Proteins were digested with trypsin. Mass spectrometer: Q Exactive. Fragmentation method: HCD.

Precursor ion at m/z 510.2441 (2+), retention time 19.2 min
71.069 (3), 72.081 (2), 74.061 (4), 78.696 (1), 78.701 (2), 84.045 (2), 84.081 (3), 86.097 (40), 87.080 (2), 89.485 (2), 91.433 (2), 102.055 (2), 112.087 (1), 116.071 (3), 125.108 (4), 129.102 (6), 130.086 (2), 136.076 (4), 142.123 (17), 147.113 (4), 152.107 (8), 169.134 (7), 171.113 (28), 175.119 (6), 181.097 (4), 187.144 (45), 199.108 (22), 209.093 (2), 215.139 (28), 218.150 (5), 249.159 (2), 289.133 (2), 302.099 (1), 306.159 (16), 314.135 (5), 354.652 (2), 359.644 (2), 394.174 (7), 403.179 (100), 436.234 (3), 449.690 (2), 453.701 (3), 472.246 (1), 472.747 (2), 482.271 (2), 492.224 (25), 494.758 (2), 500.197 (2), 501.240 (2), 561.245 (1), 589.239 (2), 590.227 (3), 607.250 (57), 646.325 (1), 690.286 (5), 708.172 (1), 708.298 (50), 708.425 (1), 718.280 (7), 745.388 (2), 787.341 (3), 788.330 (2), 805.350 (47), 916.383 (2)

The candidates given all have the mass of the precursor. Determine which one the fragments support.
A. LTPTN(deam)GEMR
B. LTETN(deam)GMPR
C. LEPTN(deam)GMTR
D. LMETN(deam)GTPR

A. b and y ions matched: 10 for A, 5 for B, 2 for C and 3 for D.

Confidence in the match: 99%
Fragment assignments:
74.061 → imm T
84.045 → imm E-18
86.097 → imm L/I
102.055 → imm E
112.087 → imm R-17
171.113 → internal TP-28
175.119 → y1
181.097 → internal TP-18
187.144 → a2
199.108 → internal TP
215.139 → b2
289.133 → y2-17
302.099 → internal N(deam)GE
306.159 → y2
314.135 → internal PTN(deam)
354.652 → y6^2
394.174 → y7-18^2
403.179 → y7^2
453.701 → y8^2
492.224 → y4
500.197 → internal PTN(deam)GE
501.240 → p-18^2
589.239 → y5-18
590.227 → y5-17
607.250 → y5
690.286 → y6-18
708.298 → y6
787.341 → y7-18
788.330 → y7-17
805.350 → y7